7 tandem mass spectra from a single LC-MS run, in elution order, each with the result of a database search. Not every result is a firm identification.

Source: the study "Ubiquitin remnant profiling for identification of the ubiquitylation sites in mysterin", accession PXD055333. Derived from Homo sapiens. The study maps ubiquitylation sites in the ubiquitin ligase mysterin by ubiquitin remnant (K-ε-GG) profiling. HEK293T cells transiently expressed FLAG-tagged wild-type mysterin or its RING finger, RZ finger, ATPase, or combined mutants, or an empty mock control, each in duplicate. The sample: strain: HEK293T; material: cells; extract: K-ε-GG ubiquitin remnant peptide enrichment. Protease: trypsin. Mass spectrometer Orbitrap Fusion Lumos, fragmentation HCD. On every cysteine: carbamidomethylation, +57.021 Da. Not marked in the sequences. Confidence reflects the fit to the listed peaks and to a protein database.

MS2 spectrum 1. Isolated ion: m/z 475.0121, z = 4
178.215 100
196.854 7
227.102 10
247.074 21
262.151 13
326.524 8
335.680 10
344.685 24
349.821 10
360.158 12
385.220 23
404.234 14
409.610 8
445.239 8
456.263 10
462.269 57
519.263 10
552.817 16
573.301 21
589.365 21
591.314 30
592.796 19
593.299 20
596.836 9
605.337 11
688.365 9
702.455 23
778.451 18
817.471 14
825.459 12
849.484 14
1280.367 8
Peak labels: 262.151 y2; 462.269 y4; 591.314 y5; 688.365 y6; 344.685 y6^2+; 385.220 b3; 456.263 b4; 605.337 b12^2+; 445.239 y4-NH3; 573.301 y5-H2O; 335.680 y6-H2O^2+; 552.817 b11-H2O^2+; 596.836 b12-NH3^2+; 227.102 int(PE)
ID: AAK(gg)AAGARPLTSPESLSR
Conf.: 0.90
Next best: none found
Mass error: +0.8 ppm; Species: Homo sapiens; Order not shown by the fragments: A1-K3, A5-S12, S15-L16, S17-R18

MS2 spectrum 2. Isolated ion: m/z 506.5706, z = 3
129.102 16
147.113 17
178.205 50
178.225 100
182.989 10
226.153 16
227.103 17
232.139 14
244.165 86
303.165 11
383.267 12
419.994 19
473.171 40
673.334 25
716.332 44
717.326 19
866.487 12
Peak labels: 147.113 y1; 244.165 y2; 716.332 y6; 673.334 b5; 129.102 y1-H2O; 226.153 y2-H2O; 473.171 int(PEMD)
ID: MK(gg)GLEEPEMDPK
Conf.: 0.90
Next best: none found
Mass error: -0.1 ppm; Species: Homo sapiens; Order not shown by the fragments: M1-E5, P7-D10

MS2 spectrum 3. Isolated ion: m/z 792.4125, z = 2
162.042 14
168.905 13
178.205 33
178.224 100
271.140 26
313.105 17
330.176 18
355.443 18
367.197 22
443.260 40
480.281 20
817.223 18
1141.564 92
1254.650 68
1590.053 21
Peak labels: 367.197 y3; 480.281 y4; 1141.564 y10; 1254.650 y11; 330.176 b2; 443.260 b3
ID: SK(gg)LSQNNFALGYK
Conf.: 0.90
Next best: none found
Mass error: +0.1 ppm; Species: Homo sapiens; Order not shown by the fragments: S1-K2, S4-A9, G11-K13

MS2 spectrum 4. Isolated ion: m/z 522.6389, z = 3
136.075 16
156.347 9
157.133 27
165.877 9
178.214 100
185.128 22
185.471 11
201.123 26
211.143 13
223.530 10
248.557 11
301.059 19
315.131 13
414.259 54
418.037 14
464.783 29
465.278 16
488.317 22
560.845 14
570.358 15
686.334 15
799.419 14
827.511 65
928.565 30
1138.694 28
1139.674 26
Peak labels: 488.317 y4; 827.511 y6; 414.259 y6^2+; 928.565 y7; 464.783 y7^2+; 1138.694 y9; 185.128 b2; 560.845 y9-H2O^2+; 157.133 a2; 201.123 int(SI); 211.143 int(PL); 315.131 int(ADQ)
ID: LADQPLTPK(gg)SILR
Conf.: 0.90
Next best: none found
Mass error: +0.8 ppm; Species: Homo sapiens; Order not shown by the fragments: L1-A2, D3-Q4, P5-L6, P8-K9, S10-R13

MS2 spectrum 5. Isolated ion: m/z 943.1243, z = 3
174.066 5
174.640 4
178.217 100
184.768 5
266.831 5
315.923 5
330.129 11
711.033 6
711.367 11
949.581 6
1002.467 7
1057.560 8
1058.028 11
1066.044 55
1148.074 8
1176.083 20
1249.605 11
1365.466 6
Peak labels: 1066.044 y17^2+; 1176.083 y19^2+; 1249.605 y20^2+; 330.129 b3
ID: DDVFGYPQQFEDK(gg)PALSKTEDRK
Conf.: 0.30
Next best: DDVFGYPQQFEDKPALSK(gg)TEDRK (prob. 0.25)
Positional isomers that this scan does not fully resolve.

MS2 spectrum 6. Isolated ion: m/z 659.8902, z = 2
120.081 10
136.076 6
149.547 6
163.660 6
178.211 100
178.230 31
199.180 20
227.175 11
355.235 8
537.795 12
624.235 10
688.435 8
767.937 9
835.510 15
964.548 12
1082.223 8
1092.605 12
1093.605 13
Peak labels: 688.435 y5; 835.510 y6; 964.548 y7; 1092.605 y8; 227.175 b2; 355.235 b3; 199.180 a2; 120.081 immonium F; 1093.605 y8 iso1
ID: IIQEFLSK(gg)VK
Conf.: 0.85
Next best: none found
Mass error: +0.2 ppm; Species: Homo sapiens; Order not shown by the fragments: L6-K10

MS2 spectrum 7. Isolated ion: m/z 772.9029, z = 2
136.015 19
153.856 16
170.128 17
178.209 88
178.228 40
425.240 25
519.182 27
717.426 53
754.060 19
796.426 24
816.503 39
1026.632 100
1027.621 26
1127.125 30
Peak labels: 717.426 y5; 816.503 y6; 1026.632 y8; 519.182 b4
ID: (ac)-MEDTPLVISK(gg)QK
Conf.: 0.65
Next best: (ac)-MEDTPLVISKQK(gg) (prob. 0.25)
Positional isomers that this scan does not fully resolve.
Species: Homo sapiens